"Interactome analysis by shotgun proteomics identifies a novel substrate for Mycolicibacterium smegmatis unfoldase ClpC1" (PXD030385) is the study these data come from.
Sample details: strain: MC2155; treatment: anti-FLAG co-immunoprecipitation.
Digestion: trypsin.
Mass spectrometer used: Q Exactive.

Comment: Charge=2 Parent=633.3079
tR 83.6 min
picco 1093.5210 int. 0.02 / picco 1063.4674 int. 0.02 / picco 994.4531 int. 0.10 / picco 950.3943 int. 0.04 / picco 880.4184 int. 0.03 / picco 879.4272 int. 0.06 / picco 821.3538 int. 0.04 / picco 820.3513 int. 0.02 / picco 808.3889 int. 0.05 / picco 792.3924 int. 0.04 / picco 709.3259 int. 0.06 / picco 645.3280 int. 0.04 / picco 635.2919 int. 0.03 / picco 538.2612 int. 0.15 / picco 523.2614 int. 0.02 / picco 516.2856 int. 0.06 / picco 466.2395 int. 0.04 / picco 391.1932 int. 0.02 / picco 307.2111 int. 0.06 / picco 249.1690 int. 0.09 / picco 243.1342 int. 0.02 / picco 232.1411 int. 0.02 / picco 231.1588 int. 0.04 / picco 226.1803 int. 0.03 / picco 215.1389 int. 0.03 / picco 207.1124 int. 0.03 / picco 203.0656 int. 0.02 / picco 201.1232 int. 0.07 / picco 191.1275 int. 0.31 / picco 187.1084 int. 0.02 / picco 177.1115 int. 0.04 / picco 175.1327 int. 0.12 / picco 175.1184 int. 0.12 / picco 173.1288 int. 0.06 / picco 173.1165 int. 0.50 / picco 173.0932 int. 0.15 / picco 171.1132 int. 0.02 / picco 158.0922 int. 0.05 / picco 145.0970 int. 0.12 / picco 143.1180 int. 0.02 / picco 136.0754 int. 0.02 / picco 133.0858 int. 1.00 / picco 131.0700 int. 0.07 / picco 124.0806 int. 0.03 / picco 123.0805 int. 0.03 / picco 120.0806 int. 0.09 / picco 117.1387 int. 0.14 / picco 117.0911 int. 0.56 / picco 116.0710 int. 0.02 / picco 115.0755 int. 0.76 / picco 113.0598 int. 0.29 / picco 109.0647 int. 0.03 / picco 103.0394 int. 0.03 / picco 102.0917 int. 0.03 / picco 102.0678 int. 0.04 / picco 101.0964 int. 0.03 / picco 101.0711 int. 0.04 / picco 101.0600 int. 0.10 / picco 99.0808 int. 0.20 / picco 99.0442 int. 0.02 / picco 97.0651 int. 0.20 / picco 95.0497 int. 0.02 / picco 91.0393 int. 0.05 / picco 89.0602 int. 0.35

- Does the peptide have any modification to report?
  No, none.

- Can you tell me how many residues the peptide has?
  Its length is 12 residues.

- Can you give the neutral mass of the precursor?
  Using (m/z − 1.00728) × 2, the mass is 1264.601 Da.

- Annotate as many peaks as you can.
  101.0711  immonium Q
120.0806  immonium F
145.0970  a2
158.0922  y1-NH3
173.0932  b2
175.1184  y1
516.2856  y5
538.2612  y10-H2O(2+)
645.3280  y6
792.3924  y7
879.4272  y8
994.4531  y9
1093.5210  y10

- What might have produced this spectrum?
  TAVDSFEAQAAR
Certainty: almost certain
Other contenders: none